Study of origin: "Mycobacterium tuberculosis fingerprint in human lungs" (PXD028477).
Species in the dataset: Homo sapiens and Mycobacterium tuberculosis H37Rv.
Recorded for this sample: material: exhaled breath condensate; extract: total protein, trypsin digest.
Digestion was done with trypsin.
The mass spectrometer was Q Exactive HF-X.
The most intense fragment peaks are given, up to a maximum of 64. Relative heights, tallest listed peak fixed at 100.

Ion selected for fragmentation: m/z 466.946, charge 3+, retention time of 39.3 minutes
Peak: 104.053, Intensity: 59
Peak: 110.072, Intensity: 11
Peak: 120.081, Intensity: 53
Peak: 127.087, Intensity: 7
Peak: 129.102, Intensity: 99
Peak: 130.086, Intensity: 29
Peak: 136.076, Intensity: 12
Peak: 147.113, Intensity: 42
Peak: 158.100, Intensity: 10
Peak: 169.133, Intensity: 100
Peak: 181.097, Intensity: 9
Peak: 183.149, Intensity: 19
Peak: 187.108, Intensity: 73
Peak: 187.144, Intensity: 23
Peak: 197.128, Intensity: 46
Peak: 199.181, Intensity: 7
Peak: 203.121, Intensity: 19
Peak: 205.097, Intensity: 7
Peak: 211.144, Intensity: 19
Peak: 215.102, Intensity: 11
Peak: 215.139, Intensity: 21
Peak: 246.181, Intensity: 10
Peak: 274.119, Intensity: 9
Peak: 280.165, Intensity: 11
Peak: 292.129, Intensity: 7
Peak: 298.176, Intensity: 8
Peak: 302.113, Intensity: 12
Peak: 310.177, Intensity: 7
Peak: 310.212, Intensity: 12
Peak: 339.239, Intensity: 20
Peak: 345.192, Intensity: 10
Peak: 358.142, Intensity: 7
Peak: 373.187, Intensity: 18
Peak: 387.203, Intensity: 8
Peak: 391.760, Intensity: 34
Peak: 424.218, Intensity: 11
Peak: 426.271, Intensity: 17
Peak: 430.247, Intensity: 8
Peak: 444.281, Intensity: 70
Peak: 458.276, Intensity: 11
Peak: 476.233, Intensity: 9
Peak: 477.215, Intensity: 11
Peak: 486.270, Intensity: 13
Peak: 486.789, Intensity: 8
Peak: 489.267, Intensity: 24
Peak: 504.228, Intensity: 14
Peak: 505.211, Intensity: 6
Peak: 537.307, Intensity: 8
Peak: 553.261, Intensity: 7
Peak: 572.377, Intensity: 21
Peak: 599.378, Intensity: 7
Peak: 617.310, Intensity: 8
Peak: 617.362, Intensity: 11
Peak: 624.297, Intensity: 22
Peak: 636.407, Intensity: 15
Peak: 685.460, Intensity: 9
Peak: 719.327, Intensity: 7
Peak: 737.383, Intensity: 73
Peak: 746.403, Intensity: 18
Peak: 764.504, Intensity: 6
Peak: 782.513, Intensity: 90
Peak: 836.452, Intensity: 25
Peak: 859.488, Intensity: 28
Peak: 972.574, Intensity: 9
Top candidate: MVS[Dehydrated]GFIPLKPTVK (confidence 0.80)
Neutral mass: 1397.816 Da
Peak assignments: 147.113 y1+, 246.181 y2+, 444.281 y4+, 572.377 y5+, 685.460 y6+, 782.513 y7+, 391.760 y7++, 504.228 b5+, 617.310 b6+, 129.102 y1-H2O+, 130.086 y1-NH3+, 426.271 y4-H2O+, 764.504 y7-H2O+, 203.121 a2+, 476.233 a5+, 274.119 int(S[Dehydrated]GF), 280.165 int(PTV-H2O), 298.176 int(PTV), 339.239 int(PLK), 373.187 int(VS[Dehydrated]GF), 387.203 int(S[Dehydrated]GFI), 636.407 int(PLKPTV), 104.053 Imm-M, 120.081 Imm-F